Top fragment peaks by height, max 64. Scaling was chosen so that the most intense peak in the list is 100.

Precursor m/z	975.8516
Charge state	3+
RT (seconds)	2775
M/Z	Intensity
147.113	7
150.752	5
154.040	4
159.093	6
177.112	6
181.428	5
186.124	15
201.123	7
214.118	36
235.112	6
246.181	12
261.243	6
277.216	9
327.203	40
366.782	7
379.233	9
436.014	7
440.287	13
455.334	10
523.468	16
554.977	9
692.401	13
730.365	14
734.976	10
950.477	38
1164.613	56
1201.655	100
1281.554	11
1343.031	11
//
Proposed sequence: NVLIFDLGGGTFDVSLLTIEEGIFEVK
Confidence in the match: highly likely, 90%
Alternative assignments: none close
PTMs: none
Calculated mass: 2924.5423 Da
Precursor error: -3.2 ppm
Matched intensity: 49%
Observed mass: 2924.533 Da
Stretches of unproven order: N1-V2, F5-L17, T18-I19, G22-E25
Marked peaks:
ion	m/z
y10	1164.613
b3	327.203
y8	950.477
b2	214.118
a2	186.124
b4	440.287
y6	692.401
y2	246.181
y1	147.113
internal SL	201.123

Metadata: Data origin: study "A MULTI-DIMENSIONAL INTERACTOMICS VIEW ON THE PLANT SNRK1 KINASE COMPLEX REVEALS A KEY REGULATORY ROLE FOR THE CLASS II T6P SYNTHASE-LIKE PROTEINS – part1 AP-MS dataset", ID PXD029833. The sample was obtained from Arabidopsis thaliana. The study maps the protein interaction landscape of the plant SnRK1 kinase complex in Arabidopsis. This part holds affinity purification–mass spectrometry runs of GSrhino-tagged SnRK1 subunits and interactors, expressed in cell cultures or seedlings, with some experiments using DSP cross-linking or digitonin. Protease: trypsin.